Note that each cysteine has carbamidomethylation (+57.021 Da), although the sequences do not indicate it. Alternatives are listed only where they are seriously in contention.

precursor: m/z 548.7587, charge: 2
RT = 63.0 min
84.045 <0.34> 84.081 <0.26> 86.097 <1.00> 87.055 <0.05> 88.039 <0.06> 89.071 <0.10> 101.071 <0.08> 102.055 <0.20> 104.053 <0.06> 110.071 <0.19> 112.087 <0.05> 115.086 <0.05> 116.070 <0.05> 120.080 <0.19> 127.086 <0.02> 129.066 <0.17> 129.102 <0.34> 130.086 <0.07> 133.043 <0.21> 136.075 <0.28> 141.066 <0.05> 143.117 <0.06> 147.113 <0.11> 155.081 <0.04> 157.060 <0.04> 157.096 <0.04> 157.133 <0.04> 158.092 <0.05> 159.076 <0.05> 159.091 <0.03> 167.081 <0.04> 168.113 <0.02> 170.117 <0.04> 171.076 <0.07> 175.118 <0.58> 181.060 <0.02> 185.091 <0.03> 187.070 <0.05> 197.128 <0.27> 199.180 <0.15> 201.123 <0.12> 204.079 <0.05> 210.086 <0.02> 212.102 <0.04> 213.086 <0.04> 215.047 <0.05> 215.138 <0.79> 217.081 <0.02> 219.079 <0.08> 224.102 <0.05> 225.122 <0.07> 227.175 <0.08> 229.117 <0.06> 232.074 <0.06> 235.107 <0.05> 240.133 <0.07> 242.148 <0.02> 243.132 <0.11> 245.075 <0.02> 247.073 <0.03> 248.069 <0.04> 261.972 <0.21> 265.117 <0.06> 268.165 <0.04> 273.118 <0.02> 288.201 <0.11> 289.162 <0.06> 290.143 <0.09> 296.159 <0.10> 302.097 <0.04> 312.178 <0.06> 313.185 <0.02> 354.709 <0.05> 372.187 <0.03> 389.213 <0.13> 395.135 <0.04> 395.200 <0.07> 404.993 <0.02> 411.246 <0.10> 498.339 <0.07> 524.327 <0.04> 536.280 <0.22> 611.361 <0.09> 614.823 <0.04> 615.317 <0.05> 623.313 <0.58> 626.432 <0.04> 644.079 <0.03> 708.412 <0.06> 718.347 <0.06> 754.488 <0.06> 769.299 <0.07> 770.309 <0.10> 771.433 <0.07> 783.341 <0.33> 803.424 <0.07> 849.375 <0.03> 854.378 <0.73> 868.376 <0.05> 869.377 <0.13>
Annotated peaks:
175.118,y_1 +R
290.143,y_2 +D
389.213,y_3 +V
536.280,y_4 +F
623.313,y_5 +S
783.341,y_6 +C
854.378,y_7 +A
243.132,b_2 +EI
158.092,y_1-NH3
273.118,y_2-NH3
372.187,y_3-NH3
225.122,b_2-H2O
296.159,b_3-H2O
102.055,a_1
215.138,a_2
204.079,internal-AC-CO
232.074,internal-AC
235.107,internal-SF
248.069,internal-CS
395.135,internal-CSF
84.045,imm(E-H2O)
86.097,imm(L/I)
88.039,imm(D)
112.087,imm(R-NH3)
120.080,imm(F)
133.043,imm(C(cam))
Possible peptides:
* EIACSFVDR - 0.99
PTMs: only the fixed ones; Theoretical neutral mass: 1095.5019 Da; Mass error: +0.9 ppm; Intensity explained: 53%; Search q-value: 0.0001; Observed mass: 1095.503 Da; Order not fixed by the main ion series: E1-I2

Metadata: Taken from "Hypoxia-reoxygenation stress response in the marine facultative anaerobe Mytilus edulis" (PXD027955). Sample: Mytilus edulis. Recorded for this sample: material: digestive gland mitochondria; extract: phosphoprotein enrichment; treatment: hypoxia-reoxygenation (10 min anoxia, 15 min reoxygenation). Enzymatic digestion was performed using trypsin. For these measurements the instrument was Q Exactive.